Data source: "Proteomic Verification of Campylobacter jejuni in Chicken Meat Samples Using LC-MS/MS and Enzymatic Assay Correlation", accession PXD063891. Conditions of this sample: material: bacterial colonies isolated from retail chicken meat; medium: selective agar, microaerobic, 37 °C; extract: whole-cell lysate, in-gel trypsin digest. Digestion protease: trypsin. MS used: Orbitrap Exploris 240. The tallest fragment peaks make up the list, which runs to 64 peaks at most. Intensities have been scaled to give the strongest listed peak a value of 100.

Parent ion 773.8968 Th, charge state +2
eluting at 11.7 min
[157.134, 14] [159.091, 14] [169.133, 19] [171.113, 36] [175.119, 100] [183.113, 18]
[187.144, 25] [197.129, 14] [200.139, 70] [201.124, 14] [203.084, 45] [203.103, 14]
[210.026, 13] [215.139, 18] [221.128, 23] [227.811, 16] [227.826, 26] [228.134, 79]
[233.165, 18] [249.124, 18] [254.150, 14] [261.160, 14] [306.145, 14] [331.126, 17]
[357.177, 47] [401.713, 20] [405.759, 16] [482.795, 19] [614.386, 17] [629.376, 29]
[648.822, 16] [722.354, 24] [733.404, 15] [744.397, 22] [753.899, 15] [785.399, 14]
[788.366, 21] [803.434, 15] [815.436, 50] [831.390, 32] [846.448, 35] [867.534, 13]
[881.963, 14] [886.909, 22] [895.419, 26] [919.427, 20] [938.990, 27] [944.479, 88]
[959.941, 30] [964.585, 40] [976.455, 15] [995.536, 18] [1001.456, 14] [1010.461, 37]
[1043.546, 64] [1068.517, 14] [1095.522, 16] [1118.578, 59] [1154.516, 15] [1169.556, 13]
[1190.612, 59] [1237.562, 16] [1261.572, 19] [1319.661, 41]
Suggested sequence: NIEFVEADAAQLAR
Probability: 0.50
Lower-ranked matches: NLEFVEADAAQLAR, probability 0.50
These differ only by I and L, which have the same mass.
Measured neutral mass: 1545.779 Da
Peaks accounted for (first sequence): 175.12 y1, 200.14 a2, 228.13 b2, 357.18 b3, 629.38 y6, 744.40 y7, 815.44 y8, 944.48 y9, 1043.55 y10, 1190.61 y11, 1319.66 y12